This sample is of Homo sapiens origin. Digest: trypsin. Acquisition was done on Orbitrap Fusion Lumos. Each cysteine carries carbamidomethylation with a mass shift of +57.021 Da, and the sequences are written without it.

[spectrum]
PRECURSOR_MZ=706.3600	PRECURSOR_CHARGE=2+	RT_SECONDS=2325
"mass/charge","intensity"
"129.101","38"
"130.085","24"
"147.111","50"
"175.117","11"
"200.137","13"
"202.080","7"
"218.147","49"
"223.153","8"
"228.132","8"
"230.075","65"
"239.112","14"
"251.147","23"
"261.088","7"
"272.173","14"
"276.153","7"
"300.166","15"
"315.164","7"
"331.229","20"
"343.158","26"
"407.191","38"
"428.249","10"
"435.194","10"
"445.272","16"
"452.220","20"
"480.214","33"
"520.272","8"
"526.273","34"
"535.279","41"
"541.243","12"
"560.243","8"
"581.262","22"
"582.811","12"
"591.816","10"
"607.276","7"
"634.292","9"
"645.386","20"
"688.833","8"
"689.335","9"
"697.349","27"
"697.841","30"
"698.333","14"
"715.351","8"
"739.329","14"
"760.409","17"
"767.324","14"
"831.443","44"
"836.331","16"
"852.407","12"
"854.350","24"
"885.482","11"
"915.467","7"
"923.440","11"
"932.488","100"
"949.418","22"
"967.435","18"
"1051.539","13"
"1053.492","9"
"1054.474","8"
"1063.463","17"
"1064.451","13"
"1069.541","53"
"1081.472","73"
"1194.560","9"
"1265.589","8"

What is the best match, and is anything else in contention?
NDLHTADSLNLAK (prob. 0.99)

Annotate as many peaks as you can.
129.10 y1-H2O, 130.09 y1-NH3, 147.11 y1, 200.14 y2-H2O, 202.08 a2, 218.15 y2, 223.15 internal-LH-CO, 228.13 internal-LN, 230.08 b2, 239.11 internal-HT, 251.15 internal-LH, 315.16 a3, 331.23 y3, 343.16 b3, 428.25 y4-NH3, 445.27 y4, 452.22 a4, 480.21 b4, 526.27 y10-H2O++, 535.28 y10++, 541.24 b10++, 581.26 b5, 582.81 y11-H2O++, 591.82 y11++, 634.29 b6-H2O, 645.39 y6, 697.35 prec-H2O++, 697.84 prec-NH3++, 739.33 a7, 760.41 y7, 767.32 b7, 831.44 y8, 854.35 b8, 915.47 y9-NH3, 932.49 y9, 949.42 b9-H2O, 967.44 b9, 1051.54 y10-H2O, 1063.46 b10-H2O, 1064.45 b10-NH3, 1069.54 y10, 1081.47 b10, 1194.56 b11, 1265.59 b12

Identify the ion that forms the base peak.
mz=932.488; ion=y9; description=the last 9 residues (TADSLNLAK), charge 1+